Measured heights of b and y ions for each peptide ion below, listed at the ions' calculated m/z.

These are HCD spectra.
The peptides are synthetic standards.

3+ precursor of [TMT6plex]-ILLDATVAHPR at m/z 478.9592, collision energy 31
* 175.1190, 70 y1
* 205.1190, 100 y3²⁺
* 240.6375, 150 y4²⁺
* 272.1717, 320 y2
* 290.1717, 130 y5²⁺
* 340.6956, 130 y6²⁺
* 343.2543, 90 b1
* 376.2141, 80 y7²⁺
* 409.2306, 380 y3
* 433.7276, 20 y8²⁺
* 456.3383, 320 b2
* 480.2677, 999 y4
* 569.4224, 210 b3
* 579.3362, 480 y5
* 582.3529, 20 b9²⁺
* 680.3839, 230 y6
* 684.4493, 629 b4
* 751.4210, 70 y7
* 755.4865, 370 b5
* 856.5341, 250 b6
* 866.4479, 60 y8
* 955.6025, 20 b7
* 1026.6396, 50 b8

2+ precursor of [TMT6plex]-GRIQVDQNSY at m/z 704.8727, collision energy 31
* 182.0812, 40 y1
* 269.1132, 70 y2
* 383.1561, 20 y3
* 392.2556, 20 b5²⁺
* 443.2928, 30 b2
* 449.7690, 999 b6²⁺
* 511.2147, 20 y4
* 513.7983, 120 b7²⁺
* 556.3768, 20 b3
* 570.8198, 310 b8²⁺
* 614.3358, 250 b9²⁺
* 684.4354, 20 b4
* 783.5038, 40 b5
* 898.5308, 170 b6
* 1026.5894, 70 b7
* 1140.6323, 70 b8
* 1227.6643, 10 b9

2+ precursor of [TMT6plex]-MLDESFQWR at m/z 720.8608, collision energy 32
* 175.1190, 400 y1
* 361.2107, 460 b1
* 474.2948, 170 b2
* 489.2568, 40 y3
* 589.3217, 709 b3
* 718.3643, 310 b4
* 723.3573, 290 y5
* 805.3963, 370 b5
* 852.3999, 819 y6
* 952.4647, 300 b6
* 967.4268, 250 y7
* 1080.5233, 999 b7
* 1266.6027, 170 b8

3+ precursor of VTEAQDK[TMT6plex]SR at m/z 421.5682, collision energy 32
* 175.1190, 70 y1
* 201.1234, 80 b2
* 262.1510, 20 y2
* 310.2081, 220 y3²⁺
* 367.7216, 50 y4²⁺
* 431.7508, 50 y5²⁺
* 467.2694, 420 y6²⁺
* 531.7907, 729 y7²⁺
* 582.3145, 999 y8²⁺

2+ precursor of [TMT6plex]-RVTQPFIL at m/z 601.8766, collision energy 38
* 132.1019, 30 y1
* 245.1860, 70 y2
* 357.7266, 240 b4²⁺
* 386.2713, 30 b1
* 392.2544, 40 y3
* 406.2530, 669 b5²⁺
* 479.7872, 999 b6²⁺
* 489.3072, 30 y4
* 536.3292, 190 b7²⁺
* 586.3874, 30 b3
* 714.4460, 130 b4
* 811.4988, 10 b5
* 958.5671, 140 b6

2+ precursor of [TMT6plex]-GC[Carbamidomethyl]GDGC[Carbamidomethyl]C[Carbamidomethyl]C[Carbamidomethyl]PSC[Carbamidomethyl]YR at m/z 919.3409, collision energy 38
* 175.1190, 320 y1
* 287.1917, 180 b1
* 338.1823, 100 y2
* 447.2223, 140 b2
* 498.2129, 70 y3
* 504.2438, 80 b3
* 585.2449, 30 y4
* 619.2708, 999 b4
* 676.2922, 110 b5
* 682.2977, 310 y5
* 836.3228, 190 b6
* 842.3284, 100 y6
* 996.3535, 170 b7
* 1002.3590, 80 y7
* 1156.3842, 200 b8
* 1162.3896, 30 y8
* 1219.4111, 719 y9
* 1334.4381, 30 y10
* 1340.4689, 40 b10
* 1391.4596, 50 y11
* 1500.4996, 20 b11
* 1551.4902, 30 y12